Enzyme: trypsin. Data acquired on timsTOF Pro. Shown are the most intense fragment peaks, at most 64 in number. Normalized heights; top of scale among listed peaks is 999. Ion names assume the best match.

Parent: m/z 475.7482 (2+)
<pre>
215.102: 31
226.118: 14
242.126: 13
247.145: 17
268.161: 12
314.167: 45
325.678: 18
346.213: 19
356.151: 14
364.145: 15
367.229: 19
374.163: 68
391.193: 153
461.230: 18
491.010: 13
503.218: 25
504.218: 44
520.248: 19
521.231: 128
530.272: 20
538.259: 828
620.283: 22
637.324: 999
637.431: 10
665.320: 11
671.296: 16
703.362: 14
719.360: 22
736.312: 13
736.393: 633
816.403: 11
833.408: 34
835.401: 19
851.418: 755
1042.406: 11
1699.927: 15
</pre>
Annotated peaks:
- b2, 215.10
- b3, 314.17
- int(FSE), 364.15
- y3-NH3, 374.16
- y3, 391.19
- y4-H2O, 520.25
- y4-NH3, 521.23
- y4, 538.26
- y5, 637.32
- y6-NH3, 719.36
- y6, 736.39
- y7-H2O, 833.41
- y7, 851.42
Best match: VDVVFSER
Chance of being right: 99%
Alternative assignments: none
Mods: none | Monoisotopic mass: 949.4869 Da | Precursor mass error: -5.3 ppm | Protein match: Methyl-accepting chemotaxis protein McpR, putative (CC_2810, Q9A4M0)